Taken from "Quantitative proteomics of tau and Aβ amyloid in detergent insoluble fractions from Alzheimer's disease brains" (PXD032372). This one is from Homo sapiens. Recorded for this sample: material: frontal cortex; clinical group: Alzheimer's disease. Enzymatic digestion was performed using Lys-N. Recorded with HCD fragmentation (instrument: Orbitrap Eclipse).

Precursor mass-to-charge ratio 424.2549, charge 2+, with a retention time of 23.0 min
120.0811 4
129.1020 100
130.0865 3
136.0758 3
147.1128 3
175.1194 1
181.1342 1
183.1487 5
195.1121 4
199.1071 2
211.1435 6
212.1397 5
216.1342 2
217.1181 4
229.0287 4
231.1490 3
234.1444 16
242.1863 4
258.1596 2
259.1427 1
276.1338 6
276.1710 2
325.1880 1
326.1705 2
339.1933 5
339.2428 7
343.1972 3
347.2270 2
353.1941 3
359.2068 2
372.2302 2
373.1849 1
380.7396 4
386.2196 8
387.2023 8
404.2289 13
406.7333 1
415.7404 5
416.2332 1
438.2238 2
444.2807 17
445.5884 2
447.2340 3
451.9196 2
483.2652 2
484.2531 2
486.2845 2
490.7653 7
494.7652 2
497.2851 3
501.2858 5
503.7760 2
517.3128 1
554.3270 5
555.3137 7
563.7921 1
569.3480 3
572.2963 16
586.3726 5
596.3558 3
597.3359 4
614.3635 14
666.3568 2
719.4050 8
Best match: KFQPLSK
Probability correct: 0.75
Other possibilities: KFQPLKS [0.15]
The evidence is split between these peptides.
Neutral mass: 846.495 Da
Annotated peaks (first sequence): 129.1020 [y1-H2O]; 444.2807 [y4]; 234.1444 [y2]; 614.3635 [b5]; 404.2289 [b3]; 387.2023 [b3-NH3]; 386.2196 [b3-H2O]; 719.4050 [y6]; 555.3137 [y5-NH3]; 554.3270 [y5-H2O]; 415.7404 [precursor-NH3²⁺]; 501.2858 [b4]; 586.3726 [a5]; 597.3359 [b5-NH3]; 217.1181 [y2-NH3]; 120.0811 [immonium F]; 147.1128 [y1]; 596.3558 [b5-H2O]; 130.0865 [y1-NH3]; 484.2531 [b4-NH3]; 276.1710 [b2]; 216.1342 [y2-H2O]; 258.1596 [b2-H2O]; 347.2270 [y3]; 483.2652 [b4-H2O]; 373.1849 [internal-FQP]; 259.1427 [b2-NH3]